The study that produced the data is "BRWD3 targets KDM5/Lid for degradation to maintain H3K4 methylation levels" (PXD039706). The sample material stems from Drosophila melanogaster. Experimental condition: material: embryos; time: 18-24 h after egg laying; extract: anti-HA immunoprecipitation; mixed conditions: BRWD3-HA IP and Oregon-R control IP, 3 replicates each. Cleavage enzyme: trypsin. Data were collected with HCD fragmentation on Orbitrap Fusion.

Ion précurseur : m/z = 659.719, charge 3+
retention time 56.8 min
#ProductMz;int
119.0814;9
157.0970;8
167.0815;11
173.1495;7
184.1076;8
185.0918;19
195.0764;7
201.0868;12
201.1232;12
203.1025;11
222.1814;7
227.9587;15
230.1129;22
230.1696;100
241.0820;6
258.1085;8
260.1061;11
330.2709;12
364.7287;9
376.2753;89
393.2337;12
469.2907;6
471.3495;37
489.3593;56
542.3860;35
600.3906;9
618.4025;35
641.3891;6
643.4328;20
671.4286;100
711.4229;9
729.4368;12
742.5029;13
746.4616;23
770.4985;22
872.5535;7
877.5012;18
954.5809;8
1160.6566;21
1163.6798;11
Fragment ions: y1 376.2753, y2 489.3593, y3 618.4025, y4 746.4616, y5 877.5012, b2 471.3495, b3 542.3860, b4 671.4286, b5 770.4985, y3-H2O 600.3906, y4-NH3 729.4368, y4-H2O^2+ 364.7287, b7-H2O 954.5809, a1 330.2709, a4 643.4328, a5 742.5029, internal TT-H2O 185.0918, internal AE 201.0868, internal VT 201.1232, internal TT 203.1025, internal TQ 230.1129, internal QE 258.1085, internal QM 260.1061, intact tag 230.1696
Match: K[TMT6plex]LAEVTTQMQEIK[TMT6plex] [99%]
PTMs: a TMT 6/10/11-plex tag on K1 and a TMT 6/10/11-plex tag on K13 | Molecular formula: C81[13C]8H155N19[15N]2O26S | Monoisotopic mass: 1976.1382 Da | Matched intensity: 82% | Backbone bonds with an ion: 9 of 12 | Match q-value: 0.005 | Observed mass: 1976.135 Da | Residues the ladder does not order: K1-L2, T6-Q8